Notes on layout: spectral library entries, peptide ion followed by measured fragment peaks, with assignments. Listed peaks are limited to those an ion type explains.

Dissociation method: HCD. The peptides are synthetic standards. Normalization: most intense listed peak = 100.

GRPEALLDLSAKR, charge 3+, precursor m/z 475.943
173.13 3% (int LS-CO); 175.12 11% (y1); 197.10 3% (b2-NH3); 201.12 8% (int LS); 214.13 5% (b2);
229.12 9% (int LD); 231.14 14% (y4++); 256.13 2% (b5++); 278.68 4% (y5-H2O++); 287.69 51% (y5++);
303.21 5% (y2); 312.68 17% (b6++); 342.20 4% (int LLD); 345.20 25% (y6++); 369.22 21% (b7++);
374.25 18% (y3); 401.74 31% (y7++); 404.90 3% (y11+++); 426.73 28% (b8++); 440.23 5% (b4);
458.28 2% (y8++); 461.28 73% (y4); 469.94 31% (prec-H2O+++); 483.27 10% (b9++); 493.80 3% (y9++);
511.26 40% (b5); 517.78 2% (b10-H2O++); 526.79 4% (b10++); 574.37 34% (y5); 596.35 4% (a6);
606.85 16% (y11++); 624.35 100% (b6); 639.33 2% (int PEALLD); 671.38 3% (y6-H2O); 689.39 80% (y6);
737.43 17% (b7); 802.48 19% (y7); 852.46 59% (b8); 965.54 6% (b9); 1123.61 2% (b11)
Confidence: firm

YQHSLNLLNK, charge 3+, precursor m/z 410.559
110.07 18% (Imm-H); 129.10 41% (y1-H2O); 130.09 13% (y1-NH3); 136.08 100% (Imm-Y); 147.11 20% (y1);
199.18 5% (int LL-CO); 200.14 10% (int LN-CO); 207.09 4% (int HS-H2O); 215.10 3% (b3++); 225.10 13% (int HS);
227.17 4% (int LL); 228.13 15% (int LN); 243.14 6% (y2-H2O); 244.13 17% (y2-NH3); 258.61 4% (b4++);
261.16 58% (y2); 266.12 6% (int QH); 315.16 2% (int SLN); 335.15 4% (int QHS-H2O); 338.18 2% (int HSL);
341.22 7% (int LNL); 353.15 3% (int QHS); 357.21 3% (y3-NH3); 374.24 36% (y3); 412.16 3% (b3-NH3);
428.25 2% (int SLNL); 429.19 20% (b3); 452.22 7% (int HSLN); 469.78 3% (y8++); 487.32 15% (y4);
498.21 7% (b4-H2O); 499.20 5% (b4-NH3); 516.22 13% (b4); 524.80 5% (y9-H2O++); 611.29 6% (b5-H2O);
629.30 8% (b5); 726.31 5% (b6-NH3); 743.34 10% (b6); 784.45 4% (y7-NH3); 801.48 5% (y7);
856.43 3% (b7)
Confidence: firm

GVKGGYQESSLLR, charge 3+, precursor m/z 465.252
129.10 44% (a2); 136.08 8% (Imm-Y); 157.10 15% (b2); 175.07 2% (int SS); 175.12 8% (y1);
244.66 4% (y4++); 258.11 3% (int QE); 279.17 3% (y5-H2O++); 281.65 3% (b6++); 285.19 2% (b3);
288.18 7% (y5++); 337.17 6% (b7-NH3++); 345.68 28% (b7++); 352.70 2% (y6++); 399.24 5% (b5);
401.20 2% (b8-H2O++); 401.29 26% (y3); 401.69 8% (b8-NH3++); 407.72 9% (y7-H2O++); 410.20 23% (b8++);
416.73 4% (y7++); 444.71 3% (b9-H2O++); 445.21 3% (b9-NH3++); 453.72 8% (b9++); 459.25 45% (prec-H2O+++);
488.32 62% (y4); 557.34 3% (y5-H2O); 562.30 36% (b6); 575.35 100% (y5); 610.32 11% (b12++);
610.82 15% (y11-NH3++); 619.33 30% (y11++); 673.33 4% (b7-NH3); 686.38 10% (y6-H2O); 690.36 26% (b7);
704.39 66% (y6); 802.37 4% (b8-NH3); 815.43 5% (y7-NH3); 819.40 10% (b8)
Confidence: firm

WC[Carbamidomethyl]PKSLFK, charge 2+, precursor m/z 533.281
120.08 11% (Imm-F); 129.10 24% (y1-H2O); 130.09 15% (y1-NH3); 133.04 3% (Imm-C(cam)); 147.11 22% (y1);
159.09 100% (Imm-W); 173.13 2% (int SL-CO); 201.12 4% (int SL); 226.15 19% (int PK); 276.17 4% (y2-H2O);
294.18 20% (y2); 311.21 2% (int KSL-H2O); 313.19 9% (int PKS); 319.12 24% (a2); 329.22 1% (int KSL);
347.12 18% (b2); 348.19 3% (int SLF); 360.22 4% (y6++); 386.18 3% (int C[Carbamidomethyl]PK); 407.27 8% (y3);
426.27 12% (int PKSL); 431.73 2% (y7-NH3++); 440.24 9% (y7++); 473.22 2% (int C[Carbamidomethyl]PKS); 476.29 8% (y4-H2O);
494.30 28% (y4); 573.34 18% (int PKSLF); 622.39 10% (y5); 642.27 2% (b5-NH3); 701.43 7% (y6-H2O);
719.44 81% (y6); 772.38 2% (b6); 861.47 2% (y7-H2O); 862.45 3% (y7-NH3); 879.47 10% (y7)
Confidence: firm